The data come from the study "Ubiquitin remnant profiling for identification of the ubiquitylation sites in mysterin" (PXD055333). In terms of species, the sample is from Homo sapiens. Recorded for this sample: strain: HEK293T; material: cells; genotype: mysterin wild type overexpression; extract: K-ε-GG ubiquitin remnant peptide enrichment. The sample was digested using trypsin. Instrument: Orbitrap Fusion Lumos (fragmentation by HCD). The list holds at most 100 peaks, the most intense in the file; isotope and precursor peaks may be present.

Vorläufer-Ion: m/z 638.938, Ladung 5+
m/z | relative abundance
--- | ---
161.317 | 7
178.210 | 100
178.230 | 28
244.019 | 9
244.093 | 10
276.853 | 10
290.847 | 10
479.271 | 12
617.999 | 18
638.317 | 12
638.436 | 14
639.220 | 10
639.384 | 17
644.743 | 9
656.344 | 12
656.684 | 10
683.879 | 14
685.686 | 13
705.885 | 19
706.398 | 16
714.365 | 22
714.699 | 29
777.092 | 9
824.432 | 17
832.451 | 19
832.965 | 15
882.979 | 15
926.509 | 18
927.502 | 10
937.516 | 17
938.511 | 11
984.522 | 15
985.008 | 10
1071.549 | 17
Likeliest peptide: AGDQPLK(gg)IISSDSTGQLHLLMVNETRPR
Probability: 90%
Formula: C135H228N42O45S
Calculated monoisotopic mass: 3189.6564 Da
Bonds covered: 8 of 27
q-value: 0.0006
From protein: Diphthine methyltransferase (DPH7, Q9BTV6)
Peak annotations: 244.093 = b3, 617.999 = y16 3+, 656.344 = y17 3+, 656.684 = y17 3+ M+1, 714.365 = y19 3+, 714.699 = y19 3+ M+1, 824.432 = b7, 832.451 = y14 2+, 882.979 = y15 2+, 926.509 = y16 2+, 937.516 = b8, 938.511 = b8 M+1, 984.522 = y8-H2O